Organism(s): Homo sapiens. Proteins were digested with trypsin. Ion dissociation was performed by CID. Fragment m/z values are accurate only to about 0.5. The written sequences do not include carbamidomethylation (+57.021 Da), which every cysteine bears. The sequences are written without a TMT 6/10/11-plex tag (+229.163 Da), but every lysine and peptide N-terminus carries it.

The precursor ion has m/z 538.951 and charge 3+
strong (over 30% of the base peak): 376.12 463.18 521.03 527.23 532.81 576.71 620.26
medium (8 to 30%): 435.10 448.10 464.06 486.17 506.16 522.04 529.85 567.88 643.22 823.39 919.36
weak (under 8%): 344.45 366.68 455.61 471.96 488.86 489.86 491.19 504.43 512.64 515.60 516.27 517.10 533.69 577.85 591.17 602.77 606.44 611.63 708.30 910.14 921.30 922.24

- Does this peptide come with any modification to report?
  None.

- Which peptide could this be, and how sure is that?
  ETFTDSNQSK
Conf.: 99%

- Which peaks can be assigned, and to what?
  376.12: y1 | 455.61: b6^2 | 463.18: y2 | 464.06: y2 M+1 | 512.64: b7^2 | 532.81: prec-H2O^3 | 567.88: b8-H2O^2 | 576.71: b8^2 | 591.17: y3 | 620.26: b9^2 | 708.30: b4 | 823.39: b5 | 910.14: b6

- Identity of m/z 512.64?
  mz=512.64; ion=b7^2; description=the first 7 residues (ETFTDSN), charge 2+

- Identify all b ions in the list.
  b4, b5, b6, b7, b8 and b9.